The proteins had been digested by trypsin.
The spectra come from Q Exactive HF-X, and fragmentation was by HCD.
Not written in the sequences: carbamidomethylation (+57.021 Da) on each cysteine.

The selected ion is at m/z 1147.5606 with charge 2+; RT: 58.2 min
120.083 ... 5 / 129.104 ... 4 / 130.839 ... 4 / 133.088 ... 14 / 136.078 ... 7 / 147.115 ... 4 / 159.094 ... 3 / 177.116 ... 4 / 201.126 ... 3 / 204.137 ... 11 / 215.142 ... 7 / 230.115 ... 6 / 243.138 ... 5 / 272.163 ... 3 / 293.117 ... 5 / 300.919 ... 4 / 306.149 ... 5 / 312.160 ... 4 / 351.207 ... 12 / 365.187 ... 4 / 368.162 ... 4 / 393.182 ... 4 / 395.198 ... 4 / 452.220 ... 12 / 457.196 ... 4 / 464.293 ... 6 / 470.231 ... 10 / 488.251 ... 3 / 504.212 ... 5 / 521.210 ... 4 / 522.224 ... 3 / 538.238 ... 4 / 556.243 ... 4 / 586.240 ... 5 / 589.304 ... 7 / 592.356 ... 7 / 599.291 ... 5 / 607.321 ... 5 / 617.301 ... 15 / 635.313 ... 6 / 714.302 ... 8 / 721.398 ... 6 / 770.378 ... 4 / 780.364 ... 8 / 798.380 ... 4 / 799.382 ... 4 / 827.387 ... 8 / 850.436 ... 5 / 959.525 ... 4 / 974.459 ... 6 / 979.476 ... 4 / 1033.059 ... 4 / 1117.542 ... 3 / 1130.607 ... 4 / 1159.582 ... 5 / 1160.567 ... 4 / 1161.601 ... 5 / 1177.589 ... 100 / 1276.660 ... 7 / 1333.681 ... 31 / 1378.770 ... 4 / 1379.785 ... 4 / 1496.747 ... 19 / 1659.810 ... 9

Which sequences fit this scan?
ELSTGFYYGVPTEEEQLFGK (99%)

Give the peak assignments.
120.083 immonium F, 129.104 y1-18, 136.078 immonium Y, 147.115 y1, 201.126 internal-LS, 204.137 y2, 215.142 a2, 243.138 b2, 306.149 internal-TGF, 312.160 b3-18, 351.207 y3, 393.182 internal-STGF, 457.196 internal-PTEE, 464.293 y4, 470.231 b5-18, 586.240 internal-PTEEE, 589.304 y10(2+), 592.356 y5, 607.321 a6, 617.301 b6-18, 635.313 b6, 714.302 internal-PTEEEQ, 721.398 y6, 770.378 a7, 780.364 b7-18, 798.380 b7, 799.382 b7 isotope, 850.436 y7, 974.459 y17-17(2+), 1117.542 b10, 1159.582 y10-18, 1160.567 y10-17, 1177.589 y10, 1276.660 y11, 1333.681 y12, 1496.747 y13, 1659.810 y14

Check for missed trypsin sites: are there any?
No, none.

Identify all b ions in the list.
b2, b6, b7 and b10.